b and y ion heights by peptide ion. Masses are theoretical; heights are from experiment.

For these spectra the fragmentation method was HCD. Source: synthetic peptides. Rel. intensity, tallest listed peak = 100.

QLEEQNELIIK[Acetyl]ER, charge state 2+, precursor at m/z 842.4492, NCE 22
(587.351 100) "y4"
(474.267 91) "y3"
(700.435 50) "y5"
(813.519 42) "y6"
(1056.605 42) "y8"
(304.162 31) "y2"
(1442.749 31) "y11"
(242.150 28) "b2"
(1184.663 24) "y9"
(1313.706 23) "y10"
(942.562 22) "y7"
(1097.547 19) "b9"
(371.193 16) "b3"
(1210.631 15) "b10"
(175.119 13) "y1"
(500.235 13) "b4"
(984.463 12) "b8"
(721.878 10) "y11^2+"
(628.294 9) "b5"
(871.379 9) "b7"
(657.357 8) "y10^2+"
(592.835 6) "y9^2+"
(778.420 6) "y12^2+"
(1380.737 5) "b11"
(742.337 4) "b6"
(1509.780 1) "b12"

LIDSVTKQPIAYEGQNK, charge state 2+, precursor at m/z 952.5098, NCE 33
(1019.516 100) "y9"
(885.504 41) "b8"
(446.236 33) "y4"
(809.379 26) "y7"
(1376.717 23) "y12"
(738.342 22) "y6"
(261.156 20) "y2"
(575.278 19) "y5"
(429.234 18) "b4"
(1147.574 17) "y10"
(342.202 16) "b3"
(227.175 15) "b2"
(1275.669 15) "y11"
(528.303 9) "b5"
(629.350 9) "b6"
(839.426 9) "y15^2+"
(781.912 8) "y14^2+"
(922.463 6) "y8"
(574.291 5) "y10^2+"
(147.113 4) "y1"
(757.445 4) "b7"
(1095.641 4) "b10"
(1166.678 4) "b11"
(389.214 3) "y3"
(688.862 3) "y12^2+"
(982.557 3) "b9"
(1677.844 3) "y15"
(1458.784 2) "b13"
(638.338 1) "y11^2+"
(895.968 1) "y16^2+"
(1475.785 1) "y13"

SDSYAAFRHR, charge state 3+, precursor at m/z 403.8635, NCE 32
(504.262 100) "y8^2+"
(175.119 41) "y1"
(379.214 36) "y6^2+"
(561.776 27) "y9^2+"
(460.746 26) "y7^2+"
(203.066 25) "b2"
(312.178 11) "y2"
(343.696 9) "y5^2+"
(757.422 4) "y6"
(290.098 3) "b3"
(686.385 3) "y5"
(308.177 2) "y4^2+"
(615.347 2) "y4"

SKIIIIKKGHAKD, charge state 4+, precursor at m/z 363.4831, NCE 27
(448.769 100) "y8^2+"
(505.311 98) "y9^2+"
(392.227 63) "y7^2+"
(442.302 57) "b4"
(561.853 39) "y10^2+"
(655.352 35) "y6"
(216.134 29) "b2"
(412.599 28) "y11^3+"
(329.218 27) "b3"
(783.447 21) "y7"
(527.257 18) "y5"
(455.298 15) "y12^3+"
(555.386 15) "b5"
(333.177 12) "y3"
(337.210 12) "y9^3+"
(134.045 11) "y1"
(299.515 11) "y8^3+"
(262.140 10) "y2"
(328.180 10) "y6^2+"
(374.905 9) "y10^3+"
(896.531 5) "y8"
(373.585 4) "b10^3+"
(439.962 3) "b12^3+"
(618.395 3) "y11^2+"
(235.622 2) "y4^2+"

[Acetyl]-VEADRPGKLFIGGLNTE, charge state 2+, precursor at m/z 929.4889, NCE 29
(613.294 100) "b5"
(1268.700 73) "b11"
(805.438 70) "b15^2+"
(895.463 40) "b8"
(1155.616 39) "b10"
(590.278 38) "y6"
(1008.547 36) "b9"
(855.962 34) "b16^2+"
(271.129 33) "b2"
(363.151 28) "y3"
(703.362 28) "y7"
(249.108 27) "y2"
(794.428 22) "y15^2+"
(850.430 22) "y8"
(1325.721 18) "b12"
(748.417 17) "b14^2+"
(858.949 17) "y16^2+"
(1245.684 17) "y12"
(1495.827 17) "b14"
(691.875 12) "b13^2+"
(767.368 11) "b7"
(1382.743 11) "b13"
(963.515 9) "y9"
(533.257 7) "y5"
(476.235 6) "y4"
(148.060 5) "y1"
(663.364 4) "b12^2+"
(758.910 4) "y14^2+"
(1587.849 4) "y15"
(578.311 3) "b10^2+"
(634.854 3) "b11^2+"
(1401.785 3) "y13"
(1516.812 3) "y14"
(1609.870 3) "b15"
(457.193 2) "b4"
(504.777 2) "b9^2+"
(710.347 2) "b6"
(1091.609 2) "y10"

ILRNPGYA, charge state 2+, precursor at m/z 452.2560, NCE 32
(651.394 100) "b6"
(497.319 33) "b4"
(677.337 32) "y6"
(790.421 28) "y7"
(253.118 19) "y2"
(326.200 15) "b6^2+"
(814.457 15) "b7"
(383.277 10) "b3"
(407.193 6) "y4"
(227.175 3) "b2"
(407.732 2) "b7^2+"
(297.690 1) "b5^2+"

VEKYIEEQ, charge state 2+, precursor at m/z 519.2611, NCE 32
(147.076 100) "y1"
(809.404 42) "y6"
(520.277 37) "b4"
(229.118 24) "b2"
(938.447 16) "y7"
(633.361 15) "b5"
(357.213 11) "b3"
(891.446 11) "b7"
(762.403 10) "b6"
(276.119 9) "y2"

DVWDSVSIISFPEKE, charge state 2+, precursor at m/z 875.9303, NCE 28
(502.251 100) "y4"
(1049.551 65) "y9"
(736.351 44) "y6"
(849.435 33) "y7"
(649.319 29) "y5"
(1350.679 28) "y12"
(1235.652 25) "y11"
(276.155 18) "y2"
(962.519 17) "y8"
(215.103 13) "b2"
(603.241 12) "b5"
(401.182 11) "b3"
(516.209 10) "b4"
(1148.620 10) "y10"
(789.341 9) "b7"
(702.309 8) "b6"
(768.883 8) "y13^2+"
(1536.758 8) "y13"
(148.060 6) "y1"
(1015.509 5) "b9"